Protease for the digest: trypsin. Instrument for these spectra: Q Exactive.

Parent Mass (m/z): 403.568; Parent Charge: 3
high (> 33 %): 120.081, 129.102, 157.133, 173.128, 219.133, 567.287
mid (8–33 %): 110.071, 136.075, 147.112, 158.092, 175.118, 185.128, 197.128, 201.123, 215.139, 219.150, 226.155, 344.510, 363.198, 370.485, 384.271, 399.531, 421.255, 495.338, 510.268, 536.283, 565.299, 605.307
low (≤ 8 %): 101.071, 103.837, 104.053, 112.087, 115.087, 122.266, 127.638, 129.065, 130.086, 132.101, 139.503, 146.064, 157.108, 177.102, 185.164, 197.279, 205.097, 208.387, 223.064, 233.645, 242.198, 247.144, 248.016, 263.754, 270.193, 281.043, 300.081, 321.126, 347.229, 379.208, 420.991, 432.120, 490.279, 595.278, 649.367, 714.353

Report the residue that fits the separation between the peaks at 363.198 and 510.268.
Here the gap is 147.070, a match for phenylalanine (F) with its residue mass of 147.068.

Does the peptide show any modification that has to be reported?
No reportable modification.

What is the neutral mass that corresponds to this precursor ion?
That works out to 1207.682 Da: (m/z − 1.00728) × 3.

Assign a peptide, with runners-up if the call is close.
RLPKFGFTSR
Reliability: secure, 99%
Other possibilities: none

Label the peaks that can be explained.
112.087 (immonium R-NH3), 120.081 (immonium F), 157.108 (y1-H2O), 158.092 (y1-NH3), 175.118 (y1), 242.198 (a2), 270.193 (b2), 363.198 (y3), 495.338 (b4), 510.268 (y4), 567.287 (y5), 714.353 (y6)

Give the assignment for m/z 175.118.
m/z 175.118 is due to y1, that is, the last residue (R), charge 1+.

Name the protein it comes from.
Large ribosomal subunit protein uL15 (rplO, P66072, Escherichia coli), residues 60 to 69.

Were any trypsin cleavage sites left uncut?
The missed-cleavage count is 2, with no cut after R1 and K4.